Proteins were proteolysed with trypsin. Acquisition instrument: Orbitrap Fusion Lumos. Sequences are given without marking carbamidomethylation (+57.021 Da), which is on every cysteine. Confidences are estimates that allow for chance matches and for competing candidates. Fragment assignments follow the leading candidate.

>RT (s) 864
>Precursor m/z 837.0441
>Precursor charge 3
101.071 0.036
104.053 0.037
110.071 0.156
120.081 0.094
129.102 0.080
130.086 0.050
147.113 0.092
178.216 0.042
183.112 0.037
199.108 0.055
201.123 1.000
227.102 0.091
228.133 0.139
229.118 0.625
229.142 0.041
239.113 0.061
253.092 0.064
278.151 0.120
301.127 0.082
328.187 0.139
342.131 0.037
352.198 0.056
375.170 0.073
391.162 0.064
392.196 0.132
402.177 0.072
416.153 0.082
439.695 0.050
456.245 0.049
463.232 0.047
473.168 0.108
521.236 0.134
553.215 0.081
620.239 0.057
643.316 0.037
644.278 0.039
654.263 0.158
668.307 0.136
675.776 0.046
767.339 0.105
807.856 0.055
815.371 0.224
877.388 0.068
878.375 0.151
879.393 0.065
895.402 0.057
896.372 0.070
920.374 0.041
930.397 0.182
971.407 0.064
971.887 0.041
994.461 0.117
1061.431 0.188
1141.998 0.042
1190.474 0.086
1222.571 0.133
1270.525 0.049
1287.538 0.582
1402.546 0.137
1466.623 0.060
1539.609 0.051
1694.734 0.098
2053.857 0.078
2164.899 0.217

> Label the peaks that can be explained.
y1: 147.113
y2: 278.151
y3: 392.196
y4: 521.236
y5: 668.307
y6: 815.371
y7: 930.397
y8: 1061.431
y9: 1190.474
y10: 1287.538
y10++: 644.278
y11: 1402.546
y12: 1539.609
y14++: 920.374
y16: 2053.857
b2: 229.118
b3: 328.187
b4: 456.245
b10: 1222.571
b14: 1694.734
y1-H2O: 129.102
y1-NH3: 130.086
y3-NH3: 375.170
y10-NH3: 1270.525
y17-NH3: 2164.899
a2: 201.123
int. PE-CO: 199.108
int. PE: 227.102
int. VQ: 228.133
int. TH: 239.113
int. HD: 253.092
int. HY: 301.127
int. DPE: 342.131
int. LTH: 352.198
int. FEN: 391.162
int. THY: 402.177
int. YHD: 416.153
int. DPEM: 473.168
int. HYHD: 553.215
int. PEMDF: 620.239
imm(Q): 101.071
imm(M): 104.053
imm(H): 110.071
imm(F): 120.081

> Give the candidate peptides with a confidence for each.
{"DLVQLTHYHDPEMDFFENMK": "99%"}

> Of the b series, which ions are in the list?
b2, b3, b4, b10 and b14.